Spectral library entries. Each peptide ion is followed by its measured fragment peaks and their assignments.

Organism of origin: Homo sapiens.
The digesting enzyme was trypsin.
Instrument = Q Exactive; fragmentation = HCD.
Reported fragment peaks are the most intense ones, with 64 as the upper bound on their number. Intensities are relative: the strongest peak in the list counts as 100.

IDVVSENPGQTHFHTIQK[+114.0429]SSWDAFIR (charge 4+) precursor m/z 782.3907
101.072 (8) [immonium Q]
110.072 (46) [immonium H]
120.081 (19) [immonium F]
129.103 (7)
131.082 (8)
136.076 (17)
143.118 (17)
171.113 (10)
171.150 (35) [internal VV-CO]
175.119 (32) [y1]
183.113 (19)
187.108 (27) [internal VS]
187.144 (7)
189.087 (14) [internal SE-CO]
193.098 (14)
199.144 (15) [internal VV]
201.124 (38) [a2]
214.119 (9)
215.103 (20) [internal DV]
217.082 (24) [internal SE]
221.093 (17)
226.083 (7) [internal EN-H2O]
229.119 (100) [b2]
231.098 (7)
233.165 (7)
244.093 (10) [internal EN]
244.166 (19)
267.110 (9)
283.141 (10) [internal PGQ]
288.120 (9)
288.204 (9) [y2]
292.129 (13)
298.140 (8)
300.192 (11) [a3]
314.171 (9) [internal DVV]
328.187 (65) [b3]
331.126 (14) [internal SEN]
399.261 (7)
506.310 (33) [y4]
558.275 (8)
586.228 (12)
591.806 (8)
612.279 (12)
621.338 (15) [y5]
622.795 (9)
642.331 (10)
667.839 (8)
668.331 (10)
675.333 (27)
725.368 (11) [y24++++]
733.404 (8)
750.857 (11)
784.732 (8)
790.732 (18) [y19+++]
807.419 (13) [y6]
829.082 (9)
872.434 (10)
894.450 (19) [y7]
900.776 (7) [y22+++]
981.482 (29) [y8]
1044.530 (8) [y16++]
1177.090 (8) [y19-NH3++]
1185.595 (33) [y19++]
1223.620 (9) [y9]
Posterior probability: 0.99

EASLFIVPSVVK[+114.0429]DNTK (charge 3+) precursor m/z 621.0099
102.056 (10) [a1]
110.072 (15)
120.081 (47) [immonium F]
129.103 (12) [y1-H2O]
130.087 (7) [y1-NH3]
136.076 (13)
147.113 (14) [y1]
155.082 (17)
157.098 (15) [internal PS-CO]
167.082 (14) [internal PS-H2O]
173.092 (32) [a2]
173.129 (38) [internal SL-CO]
175.119 (6)
183.077 (18) [b2-H2O]
185.093 (21) [internal PS]
185.165 (21) [internal IV-CO]
187.144 (5)
197.128 (6) [internal VP]
201.087 (13) [b2]
201.123 (21) [internal SL]
213.160 (11) [internal IV]
217.380 (6)
217.398 (15)
217.408 (8)
233.165 (54) [internal LF-CO]
248.161 (7) [y2]
252.098 (10)
254.150 (4)
261.160 (62) [internal LF]
266.150 (16) [internal VPS-H2O]
270.109 (22) [b3-H2O]
284.161 (18) [internal VPS]
288.119 (9) [b3]
330.182 (5) [internal SLF-H2O]
337.187 (16)
348.192 (19) [internal SLF]
355.198 (24)
355.234 (5)
360.228 (6) [internal FIV]
362.204 (11) [y3]
365.183 (13)
374.244 (5) [internal LFI]
383.193 (33) [b4-H2O]
383.228 (7) [internal VPSV]
409.722 (6) [y6++]
443.266 (4)
461.277 (6) [internal SLFI]
477.232 (18) [y4]
494.277 (7)
502.267 (6)
530.263 (18) [b5-H2O]
542.295 (10) [y9-H2O++]
548.273 (7) [b5]
551.300 (100) [y9++]
600.834 (16) [y10++]
625.373 (7)
643.347 (8) [b6-H2O]
719.370 (31) [y5]
740.398 (7) [internal PSVVK[+114.0429]D]
818.438 (35) [y6]
917.507 (20) [y7]
1004.537 (20) [y8]
1083.576 (5) [y9-H2O]
1101.593 (55) [y9]
Posterior probability: 0.99

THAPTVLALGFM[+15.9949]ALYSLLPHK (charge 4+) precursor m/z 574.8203
110.072 (14) [immonium H]
111.045 (11)
113.060 (7)
120.081 (31) [immonium F]
129.103 (10) [y1-H2O]
130.087 (5) [y1-NH3]
131.071 (8)
133.086 (100)
136.076 (19) [immonium Y]
137.060 (6)
147.113 (10) [y1]
155.071 (10)
157.134 (17)
166.061 (7)
173.129 (99)
177.103 (9)
177.113 (31)
183.150 (17)
185.129 (13)
195.123 (10)
199.181 (7)
201.124 (30)
205.097 (6)
211.144 (18)
214.086 (10)
215.140 (12)
219.080 (9)
235.119 (46)
239.114 (24) [b2]
239.150 (10)
242.150 (6) [internal ALG]
243.135 (22)
266.162 (7) [y2-H2O]
283.176 (7)
284.172 (16) [y2]
302.404 (8)
310.152 (45) [b3]
324.229 (11) [internal LLP]
330.167 (8)
332.164 (8) [internal M[+15.9949]AL]
352.133 (17) [internal GFM[+15.9949]]
360.706 (10) [b7++]
363.215 (14) [y3-H2O]
381.225 (85) [y3]
423.170 (11) [internal GFM[+15.9949]A]
472.258 (6)
490.242 (11) [b5-H2O]
494.308 (9) [y4]
508.257 (17) [b5]
536.254 (9)
584.889 (52)
589.311 (18) [b6-H2O]
607.322 (51) [b6]
641.432 (11)
694.427 (19) [y6]
720.408 (22) [b7]
732.464 (14)
791.443 (19) [b8]
845.547 (14)
857.490 (29) [y7]
958.632 (13)
970.574 (9) [y8]
1041.613 (12) [y9]
1168.771 (17)
Posterior probability: 0.99